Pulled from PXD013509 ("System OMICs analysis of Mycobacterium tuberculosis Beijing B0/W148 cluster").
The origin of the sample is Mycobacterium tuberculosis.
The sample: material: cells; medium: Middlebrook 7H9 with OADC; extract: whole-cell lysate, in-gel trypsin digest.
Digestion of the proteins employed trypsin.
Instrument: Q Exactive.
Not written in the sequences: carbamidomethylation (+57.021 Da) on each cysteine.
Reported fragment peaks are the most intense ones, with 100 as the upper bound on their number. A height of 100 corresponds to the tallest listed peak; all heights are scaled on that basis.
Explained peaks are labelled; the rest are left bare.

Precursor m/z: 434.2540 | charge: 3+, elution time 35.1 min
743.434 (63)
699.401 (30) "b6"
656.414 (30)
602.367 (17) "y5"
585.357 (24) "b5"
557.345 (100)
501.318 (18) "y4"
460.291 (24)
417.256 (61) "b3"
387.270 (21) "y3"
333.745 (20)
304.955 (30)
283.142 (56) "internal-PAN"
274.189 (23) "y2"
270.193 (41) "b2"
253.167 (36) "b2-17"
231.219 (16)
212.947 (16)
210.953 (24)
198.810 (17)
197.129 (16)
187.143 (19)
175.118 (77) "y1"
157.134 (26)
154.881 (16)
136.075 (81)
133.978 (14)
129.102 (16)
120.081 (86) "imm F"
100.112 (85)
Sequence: IRFPANTNLVR, very strong, 99%
Modifications: none
Elemental formula: C58H97N19O15
Explained intensity: 44%
Bond coverage: 8 of 10
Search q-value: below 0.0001
Source protein: Long-chain-fatty-acid--AMP ligase FadD32 (fadD32, O53580)
Species: Mycobacterium tuberculosis